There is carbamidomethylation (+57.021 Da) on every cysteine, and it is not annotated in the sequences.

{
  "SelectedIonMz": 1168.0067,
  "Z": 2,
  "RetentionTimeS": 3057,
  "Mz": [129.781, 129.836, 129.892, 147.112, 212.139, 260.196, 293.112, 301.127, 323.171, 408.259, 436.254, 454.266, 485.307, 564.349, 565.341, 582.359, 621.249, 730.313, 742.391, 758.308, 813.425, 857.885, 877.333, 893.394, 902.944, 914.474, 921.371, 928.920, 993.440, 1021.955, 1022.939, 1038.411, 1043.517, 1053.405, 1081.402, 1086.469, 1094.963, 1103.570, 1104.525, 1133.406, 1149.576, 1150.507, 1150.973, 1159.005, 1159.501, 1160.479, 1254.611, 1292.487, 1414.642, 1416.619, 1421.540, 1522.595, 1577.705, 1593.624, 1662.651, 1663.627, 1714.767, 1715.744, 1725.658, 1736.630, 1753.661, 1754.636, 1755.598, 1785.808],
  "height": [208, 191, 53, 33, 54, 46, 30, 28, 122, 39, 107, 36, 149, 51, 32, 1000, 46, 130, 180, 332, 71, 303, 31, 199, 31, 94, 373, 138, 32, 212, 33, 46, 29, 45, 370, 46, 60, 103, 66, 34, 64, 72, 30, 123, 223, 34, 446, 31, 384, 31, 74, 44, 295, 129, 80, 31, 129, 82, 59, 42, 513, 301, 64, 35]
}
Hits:
#1 YEGEAAHYCPNETACPPQIK - 0.99
Monoisotopic mass: 2334.0045 Da; Share of listed intensity explained: 77%; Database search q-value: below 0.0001; Neutral mass: 2333.999 Da
Ion assignments:
y1 147.112
y2 260.196
b2 293.112
internal-HY 301.127
internal-PPQ 323.171
internal-PPQI 436.254
y4 485.307
y5 582.359
b6 621.249
a7 730.313
y6 742.391
b7 758.308
y7 813.425
y14(2+) 857.885
b15(2+) 877.333
y8 914.474
b8 921.371
y16(2+) 928.920
y17(2+) 993.440
y18(2+) 1021.955
b18(2+) 1038.411
y9 1043.517
a9 1053.405
b9 1081.402
y19(2+) 1086.469
b19(2+) 1094.963
precursor-H2O(2+) 1159.005
precursor-NH3(2+) 1159.501
y11 1254.611
b11 1292.487
y12 1414.642
b12 1421.540
b13 1522.595
y13 1577.705
b14 1593.624
y14 1714.767
a15 1725.658
b15-NH3 1736.630
b15 1753.661
y15 1785.808

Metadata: The digesting enzyme was trypsin. Setup: Orbitrap Exploris 480, HCD.